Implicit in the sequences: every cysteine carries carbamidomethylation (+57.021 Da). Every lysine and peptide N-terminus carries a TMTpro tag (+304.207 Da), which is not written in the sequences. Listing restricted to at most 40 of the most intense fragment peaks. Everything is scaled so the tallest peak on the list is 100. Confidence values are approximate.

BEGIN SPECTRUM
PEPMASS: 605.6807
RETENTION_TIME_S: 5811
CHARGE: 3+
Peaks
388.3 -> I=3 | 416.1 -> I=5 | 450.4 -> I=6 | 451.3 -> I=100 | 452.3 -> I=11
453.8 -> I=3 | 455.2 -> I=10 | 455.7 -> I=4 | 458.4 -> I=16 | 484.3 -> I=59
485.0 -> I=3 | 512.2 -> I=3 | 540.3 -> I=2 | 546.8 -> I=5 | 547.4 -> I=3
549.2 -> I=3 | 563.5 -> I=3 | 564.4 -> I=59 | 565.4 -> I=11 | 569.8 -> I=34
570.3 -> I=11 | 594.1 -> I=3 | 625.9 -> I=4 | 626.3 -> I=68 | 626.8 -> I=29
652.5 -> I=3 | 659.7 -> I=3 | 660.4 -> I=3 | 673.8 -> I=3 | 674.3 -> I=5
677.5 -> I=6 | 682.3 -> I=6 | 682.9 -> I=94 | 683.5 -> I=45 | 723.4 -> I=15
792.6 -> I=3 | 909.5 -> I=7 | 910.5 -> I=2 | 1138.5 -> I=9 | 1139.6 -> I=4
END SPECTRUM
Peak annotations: y1 451.3, y2 564.4, y3 677.5, y4 792.6, y5 2+ 453.8, y6 2+ 546.8, b3 652.5, b4 723.4, b5 909.5, b5 2+ 455.2, b7 1138.5, b7 2+ 569.8, b8 2+ 626.3, y3-NH3 660.4, y2 13C 565.4, b5 13C 910.5, b7 13C 1139.6
Peptide: FEAAWNDLLK
Reliability: 0.99
Mods: only the fixed ones; Calculated monoisotopic mass: 1814.0224 Da; Precursor mass error: -1.2 ppm; Matched intensity: 51%; Protein: Transaldolase (tal, A0A291Q5R4); Protein positions: 349-358; Stretches of unproven order: F1-A3

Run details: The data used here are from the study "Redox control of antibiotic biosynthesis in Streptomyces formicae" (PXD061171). This one is from Streptomyces formicae. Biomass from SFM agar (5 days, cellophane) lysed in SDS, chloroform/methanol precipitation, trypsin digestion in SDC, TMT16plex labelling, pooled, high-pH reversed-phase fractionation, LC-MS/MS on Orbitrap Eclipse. Proteolytic enzyme: trypsin. Run on Orbitrap Eclipse, fragmented with CID. Low-resolution MS/MS; allow 0.5 m/z on fragment masses.